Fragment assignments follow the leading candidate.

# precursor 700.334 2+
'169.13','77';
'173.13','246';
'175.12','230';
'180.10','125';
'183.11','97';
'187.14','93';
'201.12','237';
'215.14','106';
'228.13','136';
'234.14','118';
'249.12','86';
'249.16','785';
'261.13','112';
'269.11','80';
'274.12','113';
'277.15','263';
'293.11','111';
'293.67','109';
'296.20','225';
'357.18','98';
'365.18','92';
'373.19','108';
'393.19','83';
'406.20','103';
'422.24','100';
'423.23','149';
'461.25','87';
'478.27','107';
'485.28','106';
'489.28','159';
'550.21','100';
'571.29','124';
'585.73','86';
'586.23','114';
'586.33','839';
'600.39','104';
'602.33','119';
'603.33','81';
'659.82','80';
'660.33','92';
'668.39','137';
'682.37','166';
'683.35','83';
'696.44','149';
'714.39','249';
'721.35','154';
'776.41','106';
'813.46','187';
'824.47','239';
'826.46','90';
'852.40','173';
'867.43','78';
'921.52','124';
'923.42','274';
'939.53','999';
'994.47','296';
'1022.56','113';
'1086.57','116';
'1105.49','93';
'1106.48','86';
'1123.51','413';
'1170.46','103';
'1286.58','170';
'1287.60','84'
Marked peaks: 234.14 [y2]; 365.18 [y3]; 478.27 [y4]; 721.35 [y6]; 852.40 [y7]; 923.42 [y8]; 994.47 [y9]; 1123.51 [y10]; 1286.58 [y11]; 277.15 [b2]; 406.20 [b3]; 461.25 [y4-NH3]; 1105.49 [y10-H2O]; 1106.48 [y10-NH3]; 249.16 [a2]; 274.12 [AAM internal]; 357.18 [NEL internal]
Suggested sequence: IYEAAMNELMSK (confident)
Mods: none | Elemental formula: C60H98N14O20S2 | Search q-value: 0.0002 | Neutral mass: 1398.653 Da | Stretches of unproven order: N7-E8, S11-K12

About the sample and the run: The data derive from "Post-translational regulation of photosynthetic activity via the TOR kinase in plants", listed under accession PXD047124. The sample is from Nicotiana benthamiana. Conditions of this sample: material: leaf. Protease used: trypsin. Acquisition: HCD on Q Exactive.